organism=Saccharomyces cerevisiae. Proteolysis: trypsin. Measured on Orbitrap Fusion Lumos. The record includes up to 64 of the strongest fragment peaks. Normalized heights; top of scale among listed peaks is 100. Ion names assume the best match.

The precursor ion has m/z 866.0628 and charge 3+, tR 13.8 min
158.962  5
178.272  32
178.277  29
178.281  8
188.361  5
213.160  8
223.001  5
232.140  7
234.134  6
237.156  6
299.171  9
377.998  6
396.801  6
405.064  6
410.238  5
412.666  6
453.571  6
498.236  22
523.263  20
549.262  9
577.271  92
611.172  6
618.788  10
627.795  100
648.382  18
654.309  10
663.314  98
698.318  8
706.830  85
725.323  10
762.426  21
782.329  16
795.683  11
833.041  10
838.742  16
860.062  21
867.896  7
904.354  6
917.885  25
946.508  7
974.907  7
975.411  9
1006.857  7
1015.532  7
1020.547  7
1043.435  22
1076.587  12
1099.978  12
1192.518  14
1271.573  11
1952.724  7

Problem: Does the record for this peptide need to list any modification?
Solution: Modified: yes (trioxidation on C12).

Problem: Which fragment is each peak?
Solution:
mz,ion
232.14,y_2
523.26,y_4
725.32,y_6
498.24,y_8^2
577.27,y_10^2
627.80,y_11^2
663.31,y_12^2
706.83,y_13^2
782.33,y_14^2
917.89,y_17^2
974.91,y_19^2
1043.44,y_20^2
1099.98,y_21^2
1192.52,y_23^2
833.04,y_24^3
213.16,b_2
648.38,b_6
762.43,b_8
946.51,b_10
1271.57,b_13
618.79,y_11-H2O^2
654.31,y_12-H2O^2
698.32,y_13-NH3^2
1015.53,b_11-H2O
860.06,precursor-H2O^3
299.17,internal LGQ
975.41,y_19^2 M+1

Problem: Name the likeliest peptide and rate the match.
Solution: VLGQLHGGPSSC(triox)SATGTNRSDQYGR (very likely)